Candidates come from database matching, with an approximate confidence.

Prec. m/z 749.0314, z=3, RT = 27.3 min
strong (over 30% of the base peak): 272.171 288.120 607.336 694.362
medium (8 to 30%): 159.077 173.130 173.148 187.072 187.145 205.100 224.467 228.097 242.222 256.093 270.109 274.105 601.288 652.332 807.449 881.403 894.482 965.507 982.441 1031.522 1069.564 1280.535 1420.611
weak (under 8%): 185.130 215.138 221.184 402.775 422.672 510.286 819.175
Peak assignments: 272.171 is y2; 510.286 is y4; 607.336 is y5; 694.362 is y6; 807.449 is y7; 894.482 is y8; 965.507 is y9; 274.105 is b3; 1280.535 is b12; 256.093 is b3-H2O; 1420.611 is b14-H2O; 159.077 is int GT; 187.145 is int TL-CO; 215.138 is int TL
Suggested sequence: DGTLNYSHATGYASLSPTHPR
Confidence in the match: 90%
Chemical formula: C97H145N29O33 | Share of listed intensity explained: 61% | Cleavages seen: 8 of 20 | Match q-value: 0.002 | Source protein: Beta-lactamase-related domain-containing protein (SMACR_00017, A0A8S8ZJY4) | Protein's organism: Sordaria macrospora | Order not shown by the fragments: D1-T3, L4-Y12, T18-H19, P20-R21

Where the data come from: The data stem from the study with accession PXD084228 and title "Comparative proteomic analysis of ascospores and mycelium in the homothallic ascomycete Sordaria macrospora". The specimen is from Sordaria macrospora. The sample: genotype: wild type; medium: SWG medium. Peptides were generated by digestion with trypsin. Fragmentation by HCD; spectra measured on Q Exactive HF.